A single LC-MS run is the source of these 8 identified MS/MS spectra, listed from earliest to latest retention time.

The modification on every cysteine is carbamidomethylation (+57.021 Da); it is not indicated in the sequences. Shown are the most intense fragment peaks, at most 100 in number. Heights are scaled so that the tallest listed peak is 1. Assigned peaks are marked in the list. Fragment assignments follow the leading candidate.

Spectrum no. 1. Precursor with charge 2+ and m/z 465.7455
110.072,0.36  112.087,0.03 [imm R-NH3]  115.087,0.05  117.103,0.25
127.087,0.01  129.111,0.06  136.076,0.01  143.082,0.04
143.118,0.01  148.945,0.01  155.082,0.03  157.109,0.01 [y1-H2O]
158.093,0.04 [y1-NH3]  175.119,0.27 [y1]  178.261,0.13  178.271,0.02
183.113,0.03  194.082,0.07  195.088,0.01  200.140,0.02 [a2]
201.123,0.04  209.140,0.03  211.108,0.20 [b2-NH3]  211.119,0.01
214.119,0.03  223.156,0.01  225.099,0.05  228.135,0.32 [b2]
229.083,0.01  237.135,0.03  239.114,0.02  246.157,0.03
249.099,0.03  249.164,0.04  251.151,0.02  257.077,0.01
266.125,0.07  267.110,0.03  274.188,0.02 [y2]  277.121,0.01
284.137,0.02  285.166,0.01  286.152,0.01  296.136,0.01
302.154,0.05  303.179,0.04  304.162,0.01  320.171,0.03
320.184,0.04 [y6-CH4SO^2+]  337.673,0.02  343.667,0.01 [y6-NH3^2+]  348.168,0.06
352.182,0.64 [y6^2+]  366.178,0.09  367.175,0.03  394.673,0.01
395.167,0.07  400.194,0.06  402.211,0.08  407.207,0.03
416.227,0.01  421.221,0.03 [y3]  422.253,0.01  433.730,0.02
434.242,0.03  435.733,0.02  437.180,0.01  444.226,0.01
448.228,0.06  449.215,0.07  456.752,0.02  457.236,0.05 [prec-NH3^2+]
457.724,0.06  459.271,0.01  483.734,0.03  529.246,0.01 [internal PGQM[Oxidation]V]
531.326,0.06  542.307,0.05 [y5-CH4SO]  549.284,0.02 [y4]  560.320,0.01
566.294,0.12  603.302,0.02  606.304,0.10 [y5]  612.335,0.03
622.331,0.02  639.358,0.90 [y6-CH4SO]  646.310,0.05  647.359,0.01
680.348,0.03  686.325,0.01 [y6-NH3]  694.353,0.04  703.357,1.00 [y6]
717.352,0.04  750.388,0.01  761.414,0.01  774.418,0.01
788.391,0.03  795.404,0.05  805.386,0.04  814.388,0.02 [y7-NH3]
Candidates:
1. VQPGQM[Oxidation]VR (prob. 99%)
Bond coverage: 6 of 7
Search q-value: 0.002

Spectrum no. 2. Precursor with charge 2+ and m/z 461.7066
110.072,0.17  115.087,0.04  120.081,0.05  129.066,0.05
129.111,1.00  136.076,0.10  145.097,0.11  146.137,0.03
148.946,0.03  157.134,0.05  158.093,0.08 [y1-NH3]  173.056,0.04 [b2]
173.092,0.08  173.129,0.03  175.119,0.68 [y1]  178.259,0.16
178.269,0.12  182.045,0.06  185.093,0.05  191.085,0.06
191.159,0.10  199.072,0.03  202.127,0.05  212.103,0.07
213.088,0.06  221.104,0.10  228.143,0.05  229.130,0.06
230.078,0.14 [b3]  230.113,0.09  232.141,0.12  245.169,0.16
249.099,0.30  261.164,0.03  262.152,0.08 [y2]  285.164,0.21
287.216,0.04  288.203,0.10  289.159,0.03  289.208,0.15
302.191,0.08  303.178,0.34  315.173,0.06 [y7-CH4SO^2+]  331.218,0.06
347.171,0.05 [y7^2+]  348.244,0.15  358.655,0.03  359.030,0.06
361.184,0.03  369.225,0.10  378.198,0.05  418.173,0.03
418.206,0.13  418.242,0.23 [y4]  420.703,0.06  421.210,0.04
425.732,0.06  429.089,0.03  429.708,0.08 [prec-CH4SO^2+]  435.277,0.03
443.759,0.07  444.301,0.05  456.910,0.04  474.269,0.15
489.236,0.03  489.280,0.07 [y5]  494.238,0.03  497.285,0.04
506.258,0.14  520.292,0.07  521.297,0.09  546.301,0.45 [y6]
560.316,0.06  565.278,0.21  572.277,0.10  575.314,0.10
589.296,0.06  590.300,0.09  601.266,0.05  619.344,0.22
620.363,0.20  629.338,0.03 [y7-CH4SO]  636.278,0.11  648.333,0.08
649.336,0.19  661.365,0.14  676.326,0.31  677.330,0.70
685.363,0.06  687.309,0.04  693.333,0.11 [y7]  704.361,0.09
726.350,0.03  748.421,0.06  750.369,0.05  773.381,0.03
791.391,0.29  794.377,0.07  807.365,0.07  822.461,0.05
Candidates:
1. DGGM[Oxidation]GAGVSR (prob. 99%)
Bond coverage: 7 of 9
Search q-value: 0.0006

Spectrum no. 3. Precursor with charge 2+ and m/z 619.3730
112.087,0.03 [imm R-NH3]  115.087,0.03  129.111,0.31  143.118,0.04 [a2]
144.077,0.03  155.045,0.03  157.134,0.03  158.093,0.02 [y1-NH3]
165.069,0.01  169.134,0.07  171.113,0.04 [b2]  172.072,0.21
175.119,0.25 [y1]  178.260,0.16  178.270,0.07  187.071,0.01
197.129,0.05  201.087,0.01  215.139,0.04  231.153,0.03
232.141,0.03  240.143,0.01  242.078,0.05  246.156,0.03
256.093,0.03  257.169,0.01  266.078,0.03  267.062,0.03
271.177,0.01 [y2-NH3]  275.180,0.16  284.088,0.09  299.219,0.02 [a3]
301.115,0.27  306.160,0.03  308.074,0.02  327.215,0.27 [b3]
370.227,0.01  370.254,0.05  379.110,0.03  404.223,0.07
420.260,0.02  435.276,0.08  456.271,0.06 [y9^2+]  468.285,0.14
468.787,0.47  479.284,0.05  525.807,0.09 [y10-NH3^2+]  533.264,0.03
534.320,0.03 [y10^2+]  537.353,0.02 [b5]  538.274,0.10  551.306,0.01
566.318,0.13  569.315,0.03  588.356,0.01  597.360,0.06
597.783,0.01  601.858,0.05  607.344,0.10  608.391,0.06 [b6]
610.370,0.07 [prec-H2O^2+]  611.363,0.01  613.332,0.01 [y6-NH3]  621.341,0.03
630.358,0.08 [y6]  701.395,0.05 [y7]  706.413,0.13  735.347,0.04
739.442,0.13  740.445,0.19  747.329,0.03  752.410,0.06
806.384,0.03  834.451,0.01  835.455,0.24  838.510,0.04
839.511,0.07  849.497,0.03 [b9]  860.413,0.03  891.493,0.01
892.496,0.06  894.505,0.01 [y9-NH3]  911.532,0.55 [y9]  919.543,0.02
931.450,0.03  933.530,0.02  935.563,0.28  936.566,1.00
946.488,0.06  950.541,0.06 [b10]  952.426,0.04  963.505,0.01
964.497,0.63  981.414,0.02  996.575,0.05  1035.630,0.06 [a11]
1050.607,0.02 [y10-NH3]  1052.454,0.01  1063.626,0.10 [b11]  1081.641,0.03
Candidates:
1. AVRPLAPSGTLR (prob. 99%)
Bond coverage: 7 of 11
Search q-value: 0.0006

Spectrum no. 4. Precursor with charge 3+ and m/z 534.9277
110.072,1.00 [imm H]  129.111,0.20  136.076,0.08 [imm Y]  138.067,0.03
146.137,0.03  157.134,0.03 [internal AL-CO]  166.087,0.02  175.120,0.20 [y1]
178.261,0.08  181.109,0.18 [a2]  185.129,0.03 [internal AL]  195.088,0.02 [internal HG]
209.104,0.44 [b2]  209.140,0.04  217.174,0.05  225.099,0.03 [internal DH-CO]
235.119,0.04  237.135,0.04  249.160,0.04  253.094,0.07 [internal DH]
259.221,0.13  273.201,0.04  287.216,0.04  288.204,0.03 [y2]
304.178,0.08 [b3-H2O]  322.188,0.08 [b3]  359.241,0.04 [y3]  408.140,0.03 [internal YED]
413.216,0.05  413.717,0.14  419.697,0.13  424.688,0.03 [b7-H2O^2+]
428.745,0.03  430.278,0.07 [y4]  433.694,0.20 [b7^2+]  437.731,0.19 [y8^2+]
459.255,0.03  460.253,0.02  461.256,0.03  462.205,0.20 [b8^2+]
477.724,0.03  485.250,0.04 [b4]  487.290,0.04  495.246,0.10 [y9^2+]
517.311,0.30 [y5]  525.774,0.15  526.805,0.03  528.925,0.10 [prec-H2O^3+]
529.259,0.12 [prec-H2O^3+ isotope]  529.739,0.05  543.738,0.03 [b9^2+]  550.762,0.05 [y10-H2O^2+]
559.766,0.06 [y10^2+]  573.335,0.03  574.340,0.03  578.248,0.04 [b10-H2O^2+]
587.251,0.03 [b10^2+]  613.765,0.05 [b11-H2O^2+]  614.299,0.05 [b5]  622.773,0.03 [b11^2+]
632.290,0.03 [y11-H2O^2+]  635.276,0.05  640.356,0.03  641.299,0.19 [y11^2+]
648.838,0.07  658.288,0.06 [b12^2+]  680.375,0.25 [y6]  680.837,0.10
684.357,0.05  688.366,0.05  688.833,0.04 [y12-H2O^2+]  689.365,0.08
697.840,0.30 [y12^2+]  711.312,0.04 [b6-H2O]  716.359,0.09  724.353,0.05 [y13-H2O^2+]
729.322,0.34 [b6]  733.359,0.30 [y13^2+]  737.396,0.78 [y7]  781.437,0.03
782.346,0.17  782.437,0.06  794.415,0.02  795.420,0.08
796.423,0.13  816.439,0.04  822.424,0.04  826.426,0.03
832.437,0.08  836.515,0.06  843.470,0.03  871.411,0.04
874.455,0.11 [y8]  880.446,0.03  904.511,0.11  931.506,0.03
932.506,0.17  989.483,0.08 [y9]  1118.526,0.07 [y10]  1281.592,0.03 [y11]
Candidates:
1. HALYEDHGYSAAIR (prob. 99%)
Bond coverage: 13 of 13
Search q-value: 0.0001

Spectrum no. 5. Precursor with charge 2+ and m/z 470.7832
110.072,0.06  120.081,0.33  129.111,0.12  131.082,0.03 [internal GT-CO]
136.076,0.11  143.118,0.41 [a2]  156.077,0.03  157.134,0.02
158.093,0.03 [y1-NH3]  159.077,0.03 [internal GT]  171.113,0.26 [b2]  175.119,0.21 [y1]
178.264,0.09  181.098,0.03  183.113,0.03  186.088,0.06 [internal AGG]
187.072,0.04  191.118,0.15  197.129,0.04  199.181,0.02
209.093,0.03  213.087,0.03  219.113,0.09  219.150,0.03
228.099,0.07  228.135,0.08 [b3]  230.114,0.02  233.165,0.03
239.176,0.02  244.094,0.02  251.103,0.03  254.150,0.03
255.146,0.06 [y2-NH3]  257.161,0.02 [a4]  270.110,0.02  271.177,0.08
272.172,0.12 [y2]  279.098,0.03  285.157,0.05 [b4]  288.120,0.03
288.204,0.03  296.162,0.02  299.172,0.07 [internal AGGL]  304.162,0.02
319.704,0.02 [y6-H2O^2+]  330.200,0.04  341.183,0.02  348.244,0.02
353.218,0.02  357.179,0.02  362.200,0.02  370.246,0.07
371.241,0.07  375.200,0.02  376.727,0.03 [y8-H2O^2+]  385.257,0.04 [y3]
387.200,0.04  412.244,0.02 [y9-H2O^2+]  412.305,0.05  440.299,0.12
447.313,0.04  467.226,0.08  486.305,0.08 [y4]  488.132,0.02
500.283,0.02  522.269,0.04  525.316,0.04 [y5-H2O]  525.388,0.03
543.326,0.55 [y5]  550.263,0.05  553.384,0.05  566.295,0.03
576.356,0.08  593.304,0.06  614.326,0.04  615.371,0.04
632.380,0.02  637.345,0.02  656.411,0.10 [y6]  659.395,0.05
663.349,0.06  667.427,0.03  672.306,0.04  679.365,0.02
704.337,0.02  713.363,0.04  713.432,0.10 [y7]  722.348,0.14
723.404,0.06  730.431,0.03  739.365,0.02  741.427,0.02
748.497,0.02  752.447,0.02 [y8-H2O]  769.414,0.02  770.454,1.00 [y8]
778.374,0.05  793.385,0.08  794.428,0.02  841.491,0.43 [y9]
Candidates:
1. VAGGLGTIPR (prob. 99%)
Bond coverage: 9 of 9
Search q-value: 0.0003
Likely interfering peptide: RLGIINENEPVR/3 at m/z 470.60, with 371.241 y3, 440.299 b4, 500.283 y4, 553.384 b5, 614.326 y5, 667.427 b6

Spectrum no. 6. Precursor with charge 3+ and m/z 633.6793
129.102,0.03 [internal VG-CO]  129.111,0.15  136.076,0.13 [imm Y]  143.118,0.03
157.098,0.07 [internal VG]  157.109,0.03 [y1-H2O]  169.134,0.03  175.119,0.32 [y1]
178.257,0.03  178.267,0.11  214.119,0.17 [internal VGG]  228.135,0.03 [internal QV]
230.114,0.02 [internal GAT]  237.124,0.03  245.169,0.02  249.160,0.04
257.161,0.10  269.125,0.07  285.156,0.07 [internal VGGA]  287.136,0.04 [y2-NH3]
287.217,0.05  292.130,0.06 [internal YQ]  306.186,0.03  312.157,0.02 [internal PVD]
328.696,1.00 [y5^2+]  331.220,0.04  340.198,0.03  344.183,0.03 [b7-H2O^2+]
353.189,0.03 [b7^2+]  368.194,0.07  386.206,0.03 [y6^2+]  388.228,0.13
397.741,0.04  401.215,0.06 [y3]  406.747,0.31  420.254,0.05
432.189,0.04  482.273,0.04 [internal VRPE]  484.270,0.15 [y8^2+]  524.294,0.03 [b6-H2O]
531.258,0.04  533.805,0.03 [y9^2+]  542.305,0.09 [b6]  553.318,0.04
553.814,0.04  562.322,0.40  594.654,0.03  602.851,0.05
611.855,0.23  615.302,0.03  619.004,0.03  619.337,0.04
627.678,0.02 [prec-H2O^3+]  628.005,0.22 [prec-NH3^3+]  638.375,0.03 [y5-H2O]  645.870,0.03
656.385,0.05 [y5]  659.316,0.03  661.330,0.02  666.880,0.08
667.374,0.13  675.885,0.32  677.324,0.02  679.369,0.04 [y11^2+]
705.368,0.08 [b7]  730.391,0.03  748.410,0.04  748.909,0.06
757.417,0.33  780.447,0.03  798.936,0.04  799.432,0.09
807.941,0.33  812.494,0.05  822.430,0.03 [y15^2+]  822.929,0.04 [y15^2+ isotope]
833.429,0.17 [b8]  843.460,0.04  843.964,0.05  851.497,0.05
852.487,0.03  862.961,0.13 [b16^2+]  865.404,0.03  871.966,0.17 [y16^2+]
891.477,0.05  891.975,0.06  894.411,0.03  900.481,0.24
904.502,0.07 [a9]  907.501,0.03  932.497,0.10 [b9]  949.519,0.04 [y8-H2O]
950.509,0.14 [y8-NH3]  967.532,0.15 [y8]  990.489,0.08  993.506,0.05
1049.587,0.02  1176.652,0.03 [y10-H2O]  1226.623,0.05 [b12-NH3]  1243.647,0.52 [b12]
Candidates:
1. RVGGATYQVPVDVRPER (prob. 98%)
Bond coverage: 10 of 16
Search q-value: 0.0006

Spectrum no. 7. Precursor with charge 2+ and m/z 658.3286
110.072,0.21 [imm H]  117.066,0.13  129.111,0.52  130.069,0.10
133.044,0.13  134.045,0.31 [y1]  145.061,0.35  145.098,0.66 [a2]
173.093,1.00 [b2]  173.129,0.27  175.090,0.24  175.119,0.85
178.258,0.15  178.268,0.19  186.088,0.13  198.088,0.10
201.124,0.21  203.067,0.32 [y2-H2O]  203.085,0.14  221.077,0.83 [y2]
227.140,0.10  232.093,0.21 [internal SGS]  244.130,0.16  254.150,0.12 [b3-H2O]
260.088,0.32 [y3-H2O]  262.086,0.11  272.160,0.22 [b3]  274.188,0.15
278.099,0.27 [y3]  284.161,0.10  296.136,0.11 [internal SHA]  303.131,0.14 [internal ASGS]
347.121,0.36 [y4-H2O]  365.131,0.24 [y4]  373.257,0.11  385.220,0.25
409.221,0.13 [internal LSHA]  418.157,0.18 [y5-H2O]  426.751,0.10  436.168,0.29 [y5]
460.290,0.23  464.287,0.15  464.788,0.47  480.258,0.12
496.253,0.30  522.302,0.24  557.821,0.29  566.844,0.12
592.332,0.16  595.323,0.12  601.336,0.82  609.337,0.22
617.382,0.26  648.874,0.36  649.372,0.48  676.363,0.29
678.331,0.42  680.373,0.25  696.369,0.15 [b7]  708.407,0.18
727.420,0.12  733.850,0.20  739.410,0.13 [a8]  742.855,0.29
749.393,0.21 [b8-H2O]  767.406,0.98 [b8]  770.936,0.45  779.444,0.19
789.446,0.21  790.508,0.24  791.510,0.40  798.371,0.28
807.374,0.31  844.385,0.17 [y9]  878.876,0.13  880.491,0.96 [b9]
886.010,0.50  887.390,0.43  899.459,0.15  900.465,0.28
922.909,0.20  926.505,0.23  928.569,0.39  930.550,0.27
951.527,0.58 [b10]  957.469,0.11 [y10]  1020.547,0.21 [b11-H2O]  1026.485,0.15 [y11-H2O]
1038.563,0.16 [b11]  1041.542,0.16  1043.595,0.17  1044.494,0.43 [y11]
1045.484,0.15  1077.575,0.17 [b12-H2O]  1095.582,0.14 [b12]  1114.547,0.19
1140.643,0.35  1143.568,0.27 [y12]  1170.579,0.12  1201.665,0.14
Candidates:
1. TAVSLSHAIASGSD (prob. 95%)
Bond coverage: 11 of 13
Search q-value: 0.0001
Likely interfering peptide: MACEEGQEDHLTDLATR/3 at m/z 659.29, with 175.119 y1, 203.085 b2, 460.290 y4, 676.363 y6, 789.446 y7, 926.505 y8, 1041.542 y9, 1170.579 y10

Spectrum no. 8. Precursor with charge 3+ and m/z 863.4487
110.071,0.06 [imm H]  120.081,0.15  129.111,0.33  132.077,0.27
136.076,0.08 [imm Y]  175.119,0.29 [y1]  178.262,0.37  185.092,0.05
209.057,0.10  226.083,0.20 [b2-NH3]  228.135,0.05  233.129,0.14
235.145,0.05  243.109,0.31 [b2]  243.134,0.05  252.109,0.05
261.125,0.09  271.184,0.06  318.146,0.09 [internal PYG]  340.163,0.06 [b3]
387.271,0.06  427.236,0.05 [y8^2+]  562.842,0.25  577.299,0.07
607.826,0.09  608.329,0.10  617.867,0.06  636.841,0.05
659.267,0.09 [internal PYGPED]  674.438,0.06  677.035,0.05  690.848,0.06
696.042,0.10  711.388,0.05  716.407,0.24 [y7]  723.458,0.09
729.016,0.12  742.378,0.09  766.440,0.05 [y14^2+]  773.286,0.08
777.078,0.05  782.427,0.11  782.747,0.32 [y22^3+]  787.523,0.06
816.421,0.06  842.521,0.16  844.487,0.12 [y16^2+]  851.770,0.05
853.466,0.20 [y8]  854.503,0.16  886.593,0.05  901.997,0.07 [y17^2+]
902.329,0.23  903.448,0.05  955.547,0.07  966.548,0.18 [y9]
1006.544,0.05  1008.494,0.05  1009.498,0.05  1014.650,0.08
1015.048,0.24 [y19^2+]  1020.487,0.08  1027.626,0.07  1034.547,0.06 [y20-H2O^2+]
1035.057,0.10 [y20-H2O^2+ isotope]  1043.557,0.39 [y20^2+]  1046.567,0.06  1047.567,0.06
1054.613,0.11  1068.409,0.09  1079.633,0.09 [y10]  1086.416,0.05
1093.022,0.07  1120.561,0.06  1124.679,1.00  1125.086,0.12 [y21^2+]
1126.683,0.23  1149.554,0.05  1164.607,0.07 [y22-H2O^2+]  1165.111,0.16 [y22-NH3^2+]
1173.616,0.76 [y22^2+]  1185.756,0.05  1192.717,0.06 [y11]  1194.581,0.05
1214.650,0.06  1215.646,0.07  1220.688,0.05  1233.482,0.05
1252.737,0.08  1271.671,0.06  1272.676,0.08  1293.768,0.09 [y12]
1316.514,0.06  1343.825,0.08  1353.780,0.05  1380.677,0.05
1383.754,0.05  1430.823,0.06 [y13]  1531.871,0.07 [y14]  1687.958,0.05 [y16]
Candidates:
1. NQPYGPEDGVTHTLILHGLSNGLR (prob. 99%)
Bond coverage: 15 of 23
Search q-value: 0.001

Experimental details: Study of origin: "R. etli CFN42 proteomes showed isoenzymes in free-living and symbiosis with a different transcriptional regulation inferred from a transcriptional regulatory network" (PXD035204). Species of origin: Rhizobium etli CFN 42. Comparative proteomics of Rhizobium etli CFN42 grown free-living for 6 h in ammonium-succinate minimal medium versus bacteroids isolated from Phaseolus vulgaris nodules at 18 days post-inoculation. Protein profiles were used to identify condition-specific isoenzymes and to infer transcriptional regulatory networks for each state. Cells lysed in urea/CHAPS, reduced, alkylated with IAA, ethanol-precipitated, lysines chemically acetylated, trypsin-digested, SDC removed; nano-LC-MS/MS on Orbitrap, MaxQuant label-free identification. Experimental condition: strain: CFN42; material: free-living cells; setting: free-living culture; time: 6 h growth; medium: minimal medium with ammonium chloride and succinate. Protease: trypsin. The mass spectrometer used was LTQ, with HCD as the fragmentation method.